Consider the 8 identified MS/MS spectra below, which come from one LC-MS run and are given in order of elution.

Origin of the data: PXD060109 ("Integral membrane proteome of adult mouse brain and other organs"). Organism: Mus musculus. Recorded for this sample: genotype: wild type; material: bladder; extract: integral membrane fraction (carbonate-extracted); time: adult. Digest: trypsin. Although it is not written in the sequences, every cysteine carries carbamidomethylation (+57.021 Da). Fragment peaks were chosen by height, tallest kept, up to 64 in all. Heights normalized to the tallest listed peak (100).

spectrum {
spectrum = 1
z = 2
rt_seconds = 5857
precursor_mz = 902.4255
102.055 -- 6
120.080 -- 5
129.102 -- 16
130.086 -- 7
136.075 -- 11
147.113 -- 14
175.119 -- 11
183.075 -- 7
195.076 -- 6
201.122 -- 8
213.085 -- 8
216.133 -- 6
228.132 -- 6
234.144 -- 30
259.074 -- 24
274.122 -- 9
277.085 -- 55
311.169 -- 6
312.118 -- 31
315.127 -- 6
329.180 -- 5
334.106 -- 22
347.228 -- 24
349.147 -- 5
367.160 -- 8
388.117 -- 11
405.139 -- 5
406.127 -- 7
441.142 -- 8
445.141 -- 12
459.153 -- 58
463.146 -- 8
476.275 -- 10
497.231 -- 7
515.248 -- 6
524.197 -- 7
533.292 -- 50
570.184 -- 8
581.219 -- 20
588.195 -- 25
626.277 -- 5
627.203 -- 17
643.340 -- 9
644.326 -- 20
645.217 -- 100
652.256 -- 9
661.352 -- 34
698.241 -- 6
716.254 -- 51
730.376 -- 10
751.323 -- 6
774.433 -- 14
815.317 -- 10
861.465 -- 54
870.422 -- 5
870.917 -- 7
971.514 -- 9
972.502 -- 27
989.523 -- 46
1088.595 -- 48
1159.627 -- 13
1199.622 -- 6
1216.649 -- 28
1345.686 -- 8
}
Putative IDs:
#1 (-17.03)-QAEM(+15.99)EGAVQSIQGELSK - 99%
Error: +0.4 ppm
Share of listed intensity explained: 91%
Backbone bonds with an ion: 15 of 16
Order taken from the database: Q1-A2
Identified fragments: y1 +K 147.11, y2 +S 234.14, y3 +L 347.23, y4 +E 476.28, y5 +G 533.29, y6 +Q 661.35, y7 +I 774.43, y8 +S 861.47, y9 +Q 989.52, y10 +V 1088.60, y11 +A 1159.63, y12 +G 1216.65, y13 +E 1345.69, b2 +(-17.03)-QA 183.08, b3 +E 312.12, b4 +M(+15.99) 459.15, b5 +E 588.20, b6 +G 645.22, b7 +A 716.25, b8 +V 815.32, y1-H2O 129.10, y1-NH3 130.09, y2-H2O 216.13, y6-H2O 643.34, y6-NH3 644.33, y9-H2O 971.51, y9-NH3 972.50, y12-NH3 1199.62, b4-H2O 441.14, b5-CH4SO 524.20, b5-H2O 570.18, b6-CH4SO 581.22, b6-H2O 627.20, b7-CH4SO 652.26, b7-H2O 698.24, b8-CH4SO 751.32, parent-CH4SO++ 870.42, internal-SI 201.12, internal-VQ 228.13, internal-EM(+15.99)-H2O 259.07, internal-EM(+15.99) 277.09, internal-QSI-H2O 311.17, internal-QGE 315.13, internal-QSI 329.18, internal-M(+15.99)EG 334.11, internal-EM(+15.99)E-H2O 388.12, internal-M(+15.99)EGA 405.14, internal-EM(+15.99)E 406.13, internal-EM(+15.99)EG 463.15, imm(E) 102.06, parent-CH4SO++ iso1 870.92

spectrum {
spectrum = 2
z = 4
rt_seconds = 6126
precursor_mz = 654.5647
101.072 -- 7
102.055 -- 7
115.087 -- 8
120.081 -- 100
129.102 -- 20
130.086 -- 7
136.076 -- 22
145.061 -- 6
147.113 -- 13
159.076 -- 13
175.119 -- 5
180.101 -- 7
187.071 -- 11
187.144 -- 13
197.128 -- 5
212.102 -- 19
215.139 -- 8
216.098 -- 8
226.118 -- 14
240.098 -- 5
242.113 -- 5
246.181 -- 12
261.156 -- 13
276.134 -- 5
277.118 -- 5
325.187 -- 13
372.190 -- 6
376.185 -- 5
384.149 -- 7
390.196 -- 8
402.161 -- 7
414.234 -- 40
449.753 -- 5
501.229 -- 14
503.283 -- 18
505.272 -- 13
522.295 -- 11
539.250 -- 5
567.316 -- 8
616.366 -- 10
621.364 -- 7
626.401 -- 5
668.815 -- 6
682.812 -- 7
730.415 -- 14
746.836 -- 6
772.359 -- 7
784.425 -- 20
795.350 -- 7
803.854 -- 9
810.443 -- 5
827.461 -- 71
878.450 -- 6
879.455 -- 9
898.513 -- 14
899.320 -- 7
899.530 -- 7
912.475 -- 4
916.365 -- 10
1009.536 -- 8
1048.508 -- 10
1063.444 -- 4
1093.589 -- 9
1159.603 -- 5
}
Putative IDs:
#1 SGGCINHKDTFFQNPQYVFEVK - 90%
Error: +0.9 ppm
Share of listed intensity explained: 38%
Backbone bonds with an ion: 10 of 21
Order taken from the database: S1-G2, G3-F12, F19-E20
Identified fragments: y1 +K 147.11, y2 +V 246.18, y4 +FE 522.30, y5 +V 621.36, y6 +Y 784.43, y7 +Q 912.48, y8 +P 1009.54, y8++ 505.27, b2 +SG 145.06, b12++ 682.81, b13++ +Q 746.84, b14++ +N 803.85, y1-H2O 129.10, y1-NH3 130.09, b14-NH3++ 795.35, internal-VFE 376.19, internal-YVFE 539.25, imm(Q) 101.07, imm(E) 102.06, imm(F) 120.08, imm(Y) 136.08

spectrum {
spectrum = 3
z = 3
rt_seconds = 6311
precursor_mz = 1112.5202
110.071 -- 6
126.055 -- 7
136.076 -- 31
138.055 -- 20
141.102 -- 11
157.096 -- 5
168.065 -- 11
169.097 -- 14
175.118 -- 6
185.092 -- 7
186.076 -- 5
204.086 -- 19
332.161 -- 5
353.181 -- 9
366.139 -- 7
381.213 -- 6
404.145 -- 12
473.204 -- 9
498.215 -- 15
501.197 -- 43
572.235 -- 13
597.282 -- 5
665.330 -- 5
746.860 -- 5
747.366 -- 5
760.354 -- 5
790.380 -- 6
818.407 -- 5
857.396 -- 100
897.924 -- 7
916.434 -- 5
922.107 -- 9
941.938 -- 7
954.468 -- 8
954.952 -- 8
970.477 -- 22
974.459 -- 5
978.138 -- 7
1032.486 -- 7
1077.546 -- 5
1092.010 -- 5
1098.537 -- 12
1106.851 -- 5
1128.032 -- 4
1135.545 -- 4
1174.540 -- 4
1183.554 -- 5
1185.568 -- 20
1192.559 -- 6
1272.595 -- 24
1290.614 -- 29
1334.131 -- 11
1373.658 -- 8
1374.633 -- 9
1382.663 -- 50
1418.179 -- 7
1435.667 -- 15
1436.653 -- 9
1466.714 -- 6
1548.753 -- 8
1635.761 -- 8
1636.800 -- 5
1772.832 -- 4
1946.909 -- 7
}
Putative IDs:
#1 (-17.03)-QEYPAPSPVNSHVSSHSLYSSQLPYVCYR - 99%
Error: +1.0 ppm
Share of listed intensity explained: 78%
Backbone bonds with an ion: 22 of 28
Order taken from the database: Q1-Y3, P8-V9, H12-V13, C27-Y28
Identified fragments: y1 +R 175.12, y3 +CY 498.22, y4 +V 597.28, y5 +Y 760.35, y6 +P 857.40, y7 +L 970.48, y8 +Q 1098.54, y9 +S 1185.57, y10 +S 1272.60, y11 +Y 1435.67, y12 +L 1548.75, y13 +S 1635.76, y13++ 818.41, y14 +H 1772.83, y16 +SS 1946.91, y18++ +HV 1092.01, y19++ +S 1135.55, y20++ +N 1192.56, y22++ +PV 1290.61, y23++ +S 1334.13, y24++ +P 1382.66, y25++ +A 1418.18, y26++ +P 1466.71, y26+++ 978.14, b3 +(-17.03)-QEY 404.15, b4 +P 501.20, b5 +A 572.24, b19++ 1032.49, b22++ +SSQ 1183.55, y24-H2O++ 1373.66, b18-H2O++ 941.94, b22-H2O++ 1174.54, a4 473.20, parent-NH3+++ 1106.85, internal-PA-CO 141.10, internal-PS-CO 157.10, internal-PA 169.10, internal-PS 185.09, internal-YPA 332.16, internal-PAPS 353.18, internal-PSPV 381.21, imm(H) 110.07, imm(Y) 136.08

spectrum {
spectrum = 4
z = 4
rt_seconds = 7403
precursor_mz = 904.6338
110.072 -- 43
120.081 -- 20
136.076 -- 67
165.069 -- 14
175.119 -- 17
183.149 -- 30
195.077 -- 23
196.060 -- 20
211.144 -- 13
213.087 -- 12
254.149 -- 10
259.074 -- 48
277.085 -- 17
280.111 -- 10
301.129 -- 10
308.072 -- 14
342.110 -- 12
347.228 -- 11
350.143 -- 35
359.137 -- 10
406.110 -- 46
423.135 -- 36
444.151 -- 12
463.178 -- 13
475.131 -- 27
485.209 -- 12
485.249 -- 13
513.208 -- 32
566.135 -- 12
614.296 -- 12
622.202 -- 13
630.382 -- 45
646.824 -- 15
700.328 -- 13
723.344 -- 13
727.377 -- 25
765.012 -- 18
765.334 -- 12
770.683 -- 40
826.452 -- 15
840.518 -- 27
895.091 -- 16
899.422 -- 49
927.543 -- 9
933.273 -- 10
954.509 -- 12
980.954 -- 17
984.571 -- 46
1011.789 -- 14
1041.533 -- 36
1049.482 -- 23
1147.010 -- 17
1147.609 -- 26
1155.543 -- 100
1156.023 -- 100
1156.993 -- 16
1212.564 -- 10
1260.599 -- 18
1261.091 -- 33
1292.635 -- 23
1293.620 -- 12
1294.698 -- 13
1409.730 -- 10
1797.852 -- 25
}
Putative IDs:
#1 EM(+15.99)M(+15.99)CFSDYPIPDHYPNYMHNSQVLEYFR - 99%
Error: +0.6 ppm
Share of listed intensity explained: 61%
Backbone bonds with an ion: 15 of 27
Order taken from the database: E1-M2, M3-D7, P9-I10, P11-D12, P15-M18, H19-N20, Y26-F27
Identified fragments: y1 +R 175.12, y3 +YF 485.25, y4 +E 614.30, y5 +L 727.38, y6 +V 826.45, y7 +Q 954.51, y8 +S 1041.53, y10 +HN 1292.64, y10++ 646.82, y14 1797.85, y14++ 899.42, y15++ +Y 980.95, y16++ +H 1049.48, y18++ +PD 1155.54, y18+++ 770.68, y20++ +PI 1260.60, y21+++ +Y 895.09, b2 +EM(+15.99) 277.09, b7 933.27, y18-NH3++ 1147.01, b2-CH4SO 213.09, b2-H2O 259.07, b3-H2O 406.11, b4-H2O 566.14, internal-PI-CO 183.15, internal-PI 211.14, internal-HY 301.13, internal-M(+15.99)C 308.07, internal-PDH 350.14, internal-PDHY 513.21, internal-PIPDHY 723.34, imm(H) 110.07, imm(F) 120.08, imm(Y) 136.08, y20++ iso1 1261.09
Likely co-fragmented peptide: ASLEDFYGSPIPSVSLK (2+, m/z 905.47): y3 347.23, y6 630.38, y8 840.52, y10 984.57, y12 1294.70, y13 1409.73

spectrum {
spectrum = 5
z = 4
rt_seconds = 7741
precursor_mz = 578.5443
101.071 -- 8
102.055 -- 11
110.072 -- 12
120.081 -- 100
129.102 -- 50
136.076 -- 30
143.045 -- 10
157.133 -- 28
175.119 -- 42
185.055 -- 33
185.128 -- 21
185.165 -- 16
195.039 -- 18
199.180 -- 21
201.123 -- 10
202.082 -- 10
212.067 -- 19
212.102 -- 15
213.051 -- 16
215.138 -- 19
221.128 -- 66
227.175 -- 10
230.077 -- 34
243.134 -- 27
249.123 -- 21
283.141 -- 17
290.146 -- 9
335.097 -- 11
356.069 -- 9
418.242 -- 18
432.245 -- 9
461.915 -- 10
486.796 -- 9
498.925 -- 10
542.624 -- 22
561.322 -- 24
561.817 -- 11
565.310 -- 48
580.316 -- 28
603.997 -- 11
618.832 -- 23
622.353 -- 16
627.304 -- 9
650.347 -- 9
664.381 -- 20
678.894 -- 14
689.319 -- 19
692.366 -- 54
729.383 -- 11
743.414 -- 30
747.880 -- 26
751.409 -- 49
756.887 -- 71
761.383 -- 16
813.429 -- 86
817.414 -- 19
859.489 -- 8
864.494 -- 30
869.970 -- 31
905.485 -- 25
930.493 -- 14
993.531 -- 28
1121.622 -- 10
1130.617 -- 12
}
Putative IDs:
#1 DNNGTALLEFDKELSVFKDR - 99%
Error: -0.5 ppm
Share of listed intensity explained: 65%
Backbone bonds with an ion: 16 of 19
Order taken from the database: D1-N2, N3-T5
Identified fragments: y1 +R 175.12, y2 +D 290.15, y3 +K 418.24, y4 +F 565.31, y5 +V 664.38, y6 +S 751.41, y7 +L 864.49, y8 +E 993.53, y9 +K 1121.62, y9++ 561.32, y10++ +D 618.83, y11++ +F 692.37, y11+++ 461.92, y12++ +E 756.89, y13++ +L 813.43, y13+++ 542.62, y14++ +L 869.97, y14+++ 580.32, y15++ +A 905.49, y15+++ 604.00, b2 +DN 230.08, y12-H2O++ 747.88, b2-H2O 212.07, b2-NH3 213.05, a2 202.08, internal-AL-CO 157.13, internal-AL 185.13, internal-LL-CO 199.18, internal-LS 201.12, internal-LE-CO 215.14, internal-LL 227.18, internal-LE 243.13, imm(E) 102.06, imm(F) 120.08

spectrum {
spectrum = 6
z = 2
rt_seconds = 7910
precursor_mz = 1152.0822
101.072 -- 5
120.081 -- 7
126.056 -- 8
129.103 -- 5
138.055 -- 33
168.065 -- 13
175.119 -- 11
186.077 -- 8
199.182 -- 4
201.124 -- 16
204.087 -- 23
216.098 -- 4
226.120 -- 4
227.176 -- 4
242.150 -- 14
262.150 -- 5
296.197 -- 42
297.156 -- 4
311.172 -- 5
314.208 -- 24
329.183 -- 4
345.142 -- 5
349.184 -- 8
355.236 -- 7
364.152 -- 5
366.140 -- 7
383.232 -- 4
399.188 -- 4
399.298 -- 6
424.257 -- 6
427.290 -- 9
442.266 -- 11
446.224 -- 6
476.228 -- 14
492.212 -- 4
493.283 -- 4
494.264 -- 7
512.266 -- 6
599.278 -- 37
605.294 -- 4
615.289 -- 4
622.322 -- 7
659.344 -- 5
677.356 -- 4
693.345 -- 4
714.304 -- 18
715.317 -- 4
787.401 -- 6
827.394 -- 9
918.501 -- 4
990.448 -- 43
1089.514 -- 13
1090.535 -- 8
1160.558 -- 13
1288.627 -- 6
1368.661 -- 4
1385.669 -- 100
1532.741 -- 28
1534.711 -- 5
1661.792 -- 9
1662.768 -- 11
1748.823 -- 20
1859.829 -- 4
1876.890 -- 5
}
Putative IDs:
#1 ISLLQSEFPQAVYIDSYSSR - 99%
Error: +0.7 ppm
Share of listed intensity explained: 72%
Backbone bonds with an ion: 17 of 19
Order taken from the database: I1-S2, S16-Y17
Identified fragments: y1 +R 175.12, y2 +S 262.15, y3 +S 349.18, y5 +SY 599.28, y6 +D 714.30, y7 +I 827.39, y8 +Y 990.45, y9 +V 1089.51, y10 +A 1160.56, y11 +Q 1288.63, y12 +P 1385.67, y12++ 693.35, y13 +F 1532.74, y14 +E 1661.79, y15 +S 1748.82, y16 +Q 1876.89, b2 +IS 201.12, b3 +L 314.21, b4 +L 427.29, b8 918.50, y12-NH3 1368.66, y16-NH3 1859.83, b3-H2O 296.20, a4 399.30, internal-LL-CO 199.18, internal-QS 216.10, internal-PQ 226.12, internal-LL 227.18, internal-LQ 242.15, internal-PQA 297.16, internal-LQS-H2O 311.17, internal-LQS 329.18, internal-QSE 345.14, internal-LLQ 355.24, internal-SEF 364.15, internal-SLLQ 442.27, internal-QSEF 492.21, imm(Q) 101.07, imm(F) 120.08

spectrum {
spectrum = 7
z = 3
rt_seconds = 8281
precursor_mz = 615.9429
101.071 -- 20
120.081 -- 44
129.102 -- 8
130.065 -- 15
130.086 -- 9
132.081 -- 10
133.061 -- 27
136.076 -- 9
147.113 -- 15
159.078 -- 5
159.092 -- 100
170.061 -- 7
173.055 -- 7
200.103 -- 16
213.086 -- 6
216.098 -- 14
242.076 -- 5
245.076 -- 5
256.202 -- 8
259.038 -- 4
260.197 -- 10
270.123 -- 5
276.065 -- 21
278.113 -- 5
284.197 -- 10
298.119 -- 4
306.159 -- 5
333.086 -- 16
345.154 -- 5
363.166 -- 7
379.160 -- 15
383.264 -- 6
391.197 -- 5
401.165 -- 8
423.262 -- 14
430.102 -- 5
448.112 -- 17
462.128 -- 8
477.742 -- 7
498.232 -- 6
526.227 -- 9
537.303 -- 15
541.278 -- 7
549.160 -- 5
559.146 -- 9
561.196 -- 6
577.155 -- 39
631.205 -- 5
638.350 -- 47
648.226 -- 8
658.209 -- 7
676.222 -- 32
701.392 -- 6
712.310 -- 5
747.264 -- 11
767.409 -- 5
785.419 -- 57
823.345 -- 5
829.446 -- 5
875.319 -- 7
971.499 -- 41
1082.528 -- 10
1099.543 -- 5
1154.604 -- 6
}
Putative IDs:
#1 DCGDEVAQWFTNYLK - 99%
Error: +1.6 ppm
Share of listed intensity explained: 81%
Backbone bonds with an ion: 13 of 14
Order taken from the database: D1-C2
Identified fragments: y1 +K 147.11, y2 +L 260.20, y3 +Y 423.26, y4 +N 537.30, y5 +T 638.35, y6 +F 785.42, y7 +W 971.50, b2 +DC 276.07, b3 +G 333.09, b4 +D 448.11, b5 +E 577.16, b6 +V 676.22, b7 +A 747.26, b8 +Q 875.32, y1-H2O 129.10, y1-NH3 130.09, y6-H2O 767.41, y7-NH3++ 477.74, y8-NH3 1082.53, y8-H2O++ 541.28, b4-H2O 430.10, b5-H2O 559.15, b6-H2O 658.21, a5 549.16, a6 648.23, internal-GD 173.06, internal-AQ 200.10, internal-TN 216.10, internal-DE 245.08, internal-NY 278.11, internal-FTN-H2O 345.15, internal-FTN 363.17, internal-TNY 379.16, internal-NYL 391.20, internal-GDEV 401.17, internal-CGDE 462.13, internal-FTNY 526.23, imm(Q) 101.07, imm(F) 120.08, imm(Y) 136.08, imm(W) 159.09

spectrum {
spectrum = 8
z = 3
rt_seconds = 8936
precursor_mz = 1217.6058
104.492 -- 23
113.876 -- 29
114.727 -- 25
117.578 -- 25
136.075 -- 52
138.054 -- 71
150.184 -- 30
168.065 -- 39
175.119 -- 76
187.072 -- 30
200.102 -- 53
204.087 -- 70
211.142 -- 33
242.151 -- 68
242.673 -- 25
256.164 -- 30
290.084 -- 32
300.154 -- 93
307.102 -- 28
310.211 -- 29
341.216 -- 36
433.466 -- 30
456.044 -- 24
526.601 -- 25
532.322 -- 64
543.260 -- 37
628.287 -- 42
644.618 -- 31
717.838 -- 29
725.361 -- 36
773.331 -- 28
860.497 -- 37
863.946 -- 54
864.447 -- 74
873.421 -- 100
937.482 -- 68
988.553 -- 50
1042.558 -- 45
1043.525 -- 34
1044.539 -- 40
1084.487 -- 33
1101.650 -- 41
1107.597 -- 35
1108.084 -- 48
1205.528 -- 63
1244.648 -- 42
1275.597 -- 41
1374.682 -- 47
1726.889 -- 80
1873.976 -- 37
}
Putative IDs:
#1 DALAQEYLMECIIQVFPDEFHLQTLNPFLR - 90%
Error: +0.2 ppm
Share of listed intensity explained: 44%
Backbone bonds with an ion: 11 of 29
Order taken from the database: D1-A2, A4-E6, Y7-I12, I13-V15, P17-H21, T24-N26, P27-L29
Identified fragments: y1 +R 175.12, y4 +PFL 532.32, y7 +TLN 860.50, y8 +Q 988.55, y9 +L 1101.65, y14 1726.89, y14++ 863.95, y15 +F 1873.98, y15++ 937.48, y18++ +IQV 1107.60, b2 +DA 187.07, b3 +L 300.15, b6 +AQE 628.29, b21++ 1275.60, b7-H2O 773.33, internal-ALA 256.16, internal-IQV 341.22, imm(Y) 136.08, y14++ iso1 864.45